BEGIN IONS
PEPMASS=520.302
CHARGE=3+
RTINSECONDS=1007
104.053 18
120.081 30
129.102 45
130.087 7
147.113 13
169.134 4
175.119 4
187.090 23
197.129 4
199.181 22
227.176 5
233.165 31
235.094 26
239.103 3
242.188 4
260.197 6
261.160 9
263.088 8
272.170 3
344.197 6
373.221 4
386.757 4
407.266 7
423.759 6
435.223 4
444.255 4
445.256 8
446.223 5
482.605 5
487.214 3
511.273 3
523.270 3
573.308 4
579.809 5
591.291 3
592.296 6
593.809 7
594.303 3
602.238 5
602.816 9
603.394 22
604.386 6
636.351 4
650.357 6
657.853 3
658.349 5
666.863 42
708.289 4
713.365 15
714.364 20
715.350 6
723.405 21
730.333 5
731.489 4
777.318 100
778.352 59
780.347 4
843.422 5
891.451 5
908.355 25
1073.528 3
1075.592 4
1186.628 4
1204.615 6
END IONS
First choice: ILKENDDKPVFIK
Assignment confidence: near certain
Competing matches: nothing close
Modified residues: none
Explained intensity: 39%
Cleavages seen: 9 of 12
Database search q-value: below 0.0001
Protein match: Anhydromevalonate phosphate decarboxylase (MMP1288, Q6LXR1)
Species: Methanococcus maripaludis
Measured neutral mass: 1557.884 Da
Residues the ladder does not order: E4-D6, P9-V10
Identified fragments: 147.113 is y1 | 260.197 is y2 | 407.266 is y3 | 603.394 is y5 | 731.489 is y6 | 423.759 is y7^2 | 1204.615 is y10 | 602.816 is y10^2 | 666.863 is y11^2 | 723.405 is y12^2 | 482.605 is y12^3 | 227.176 is b2 | 650.357 is b11^2 | 129.102 is y1-H2O | 130.087 is y1-NH3 | 242.188 is y2-H2O | 593.809 is y10-H2O^2 | 594.303 is y10-NH3^2 | 657.853 is y11-H2O^2 | 658.349 is y11-NH3^2 | 169.134 is b3-H2O^2 | 199.181 is a2 | 344.197 is PVF internal | 487.214 is KEND internal | 120.081 is F immonium

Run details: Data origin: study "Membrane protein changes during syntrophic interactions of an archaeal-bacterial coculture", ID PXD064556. The study's record names Nitratidesulfovibrio vulgaris str. Hildenborough and Methanococcus maripaludis S2. The sample: treatment: monoculture; material: whole cells; medium: CCMA medium, anaerobic, 37 °C; time: stationary phase. Proteolysis was carried out with trypsin. The spectra come from Orbitrap Exploris 480, and fragmentation was by HCD.